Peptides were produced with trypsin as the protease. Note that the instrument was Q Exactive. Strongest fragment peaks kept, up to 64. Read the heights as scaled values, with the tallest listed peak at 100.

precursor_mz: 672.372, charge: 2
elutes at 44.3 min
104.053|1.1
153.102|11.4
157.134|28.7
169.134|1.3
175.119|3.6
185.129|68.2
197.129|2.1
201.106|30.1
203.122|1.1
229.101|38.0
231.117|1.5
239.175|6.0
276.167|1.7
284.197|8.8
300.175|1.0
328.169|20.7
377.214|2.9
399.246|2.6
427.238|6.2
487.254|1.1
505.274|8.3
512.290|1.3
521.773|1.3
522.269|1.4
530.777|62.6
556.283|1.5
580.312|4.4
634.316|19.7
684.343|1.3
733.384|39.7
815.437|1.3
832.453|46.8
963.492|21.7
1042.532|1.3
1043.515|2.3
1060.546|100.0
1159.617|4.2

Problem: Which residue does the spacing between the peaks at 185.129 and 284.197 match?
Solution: The two peaks differ by 99.068; this matches valine (V), residue mass 99.068.

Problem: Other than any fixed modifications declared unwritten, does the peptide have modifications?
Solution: No, nothing to report.

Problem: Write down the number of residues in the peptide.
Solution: Residue count: 12.

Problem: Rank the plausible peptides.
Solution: ALVPMVVEQTTR, 99%

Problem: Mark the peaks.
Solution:
imm M: 104.053
a2+: 157.134
internal-VP-CO: 169.134
y1+: 175.119
b2+: 185.129
internal-VP: 197.129
internal-PM-CO: 201.106
internal-MV-CO: 203.122
internal-PM: 229.101
internal-MV: 231.117
y2+: 276.167
b3+: 284.197
internal-VPM: 328.169
y3+: 377.214
internal-VPMV: 427.238
y4+: 505.274
b5+: 512.290
y9-H2O++: 521.773
y9-NH3++: 522.269
y9++: 530.777
internal-PMVVE: 556.283
y10++: 580.312
y5+: 634.316
internal-PMVVEQ: 684.343
y6+: 733.384
y7+: 832.453
y8+: 963.492
y9-H2O+: 1042.532
y9-NH3+: 1043.515
y9+: 1060.546
y10+: 1159.617

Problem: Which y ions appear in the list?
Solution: y1, y2, y3, y4, y5, y6, y7, y8, y9 and y10.

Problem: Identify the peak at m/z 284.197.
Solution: m/z 284.197 is labelled b3+, which refers to the first 3 residues (ALV), charge 1+.

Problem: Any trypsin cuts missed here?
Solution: No missed sites.